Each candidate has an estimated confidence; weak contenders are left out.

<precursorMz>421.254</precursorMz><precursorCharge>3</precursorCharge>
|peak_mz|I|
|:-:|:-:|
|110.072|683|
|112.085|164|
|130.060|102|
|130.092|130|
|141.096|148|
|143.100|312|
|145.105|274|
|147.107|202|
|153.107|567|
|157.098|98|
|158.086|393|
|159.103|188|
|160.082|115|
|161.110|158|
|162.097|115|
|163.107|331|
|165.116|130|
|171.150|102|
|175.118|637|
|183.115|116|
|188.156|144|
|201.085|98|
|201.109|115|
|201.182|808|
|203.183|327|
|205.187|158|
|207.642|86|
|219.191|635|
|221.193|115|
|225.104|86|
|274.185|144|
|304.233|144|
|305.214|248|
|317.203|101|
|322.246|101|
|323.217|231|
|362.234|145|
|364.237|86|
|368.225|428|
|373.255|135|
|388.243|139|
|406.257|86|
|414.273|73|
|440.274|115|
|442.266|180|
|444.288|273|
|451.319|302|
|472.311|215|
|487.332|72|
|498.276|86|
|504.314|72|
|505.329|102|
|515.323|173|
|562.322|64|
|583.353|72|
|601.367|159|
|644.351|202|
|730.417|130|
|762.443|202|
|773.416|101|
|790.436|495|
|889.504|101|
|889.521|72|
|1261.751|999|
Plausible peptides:
1) [iTRAQ8plex]-RAEEVVVR [0.99]
Modifications: an iTRAQ 8-plex tag on the N-terminus; Chemical formula: C47[13C]7H96N17[15N]O16; Bonds covered: 6 of 7; Source protein: Integrin beta-4 (ITGB4, P16144); Taxon: Homo sapiens; Neutral mass: 1260.740 Da
Interpreted peaks:
m/z 1261.75: precursor
m/z 175.12: y1
m/z 790.44: b4
m/z 305.21: cleaved tag
m/z 762.44: a4
m/z 515.32: b2-NH3
m/z 112.09: imm(R-NH3)
m/z 601.37: y5
m/z 274.19: y2
m/z 373.26: y3
m/z 730.42: y6
m/z 773.42: b4-NH3
m/z 889.50: b5
m/z 583.35: y5-H2O

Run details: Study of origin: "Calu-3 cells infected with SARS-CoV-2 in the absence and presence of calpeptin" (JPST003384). The specimen is from Homo sapiens. Protein cleavage by trypsin. Instrument | TripleTOF 5600.